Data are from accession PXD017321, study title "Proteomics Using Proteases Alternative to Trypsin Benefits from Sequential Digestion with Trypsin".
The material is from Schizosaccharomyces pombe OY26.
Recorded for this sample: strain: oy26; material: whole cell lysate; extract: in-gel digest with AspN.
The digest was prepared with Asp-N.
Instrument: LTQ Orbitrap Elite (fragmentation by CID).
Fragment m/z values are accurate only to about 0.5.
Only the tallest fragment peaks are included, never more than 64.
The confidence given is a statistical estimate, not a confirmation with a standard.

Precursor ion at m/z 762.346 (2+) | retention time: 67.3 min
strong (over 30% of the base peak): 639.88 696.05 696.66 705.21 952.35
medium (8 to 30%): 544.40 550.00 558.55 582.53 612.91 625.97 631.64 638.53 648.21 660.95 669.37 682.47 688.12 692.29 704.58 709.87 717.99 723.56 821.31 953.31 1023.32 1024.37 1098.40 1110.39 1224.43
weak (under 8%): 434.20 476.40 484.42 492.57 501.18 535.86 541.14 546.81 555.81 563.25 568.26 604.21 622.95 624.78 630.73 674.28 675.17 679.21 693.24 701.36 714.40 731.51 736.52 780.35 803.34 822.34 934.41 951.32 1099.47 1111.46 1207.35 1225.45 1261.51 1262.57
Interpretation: DALNSAMEEEMKR
Assignment confidence: 99%
Competing matches: none
Chemical formula: C60H102N18O24S2
Cleavages seen: 10 of 12
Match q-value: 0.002
Precursor neutral mass: 1522.677 Da
Order not fixed by the main ion series: M11-R13
What each peak is: 434.20 -> y3; 501.18 -> b5; 555.81 -> y9^2; 563.25 -> y4; 612.91 -> y10^2; 669.37 -> y11^2; 674.28 -> y5-H2O; 692.29 -> y5; 693.24 -> y5 M+1; 705.21 -> y12^2; 803.34 -> y6-H2O; 821.31 -> y6; 822.34 -> y6 M+1; 934.41 -> y7-H2O; 952.35 -> y7; 953.31 -> y7 M+1; 1023.32 -> y8; 1024.37 -> y8 M+1; 1110.39 -> y9; 1111.46 -> y9 M+1; 1207.35 -> y10-NH3; 1224.43 -> y10; 1225.45 -> y10 M+1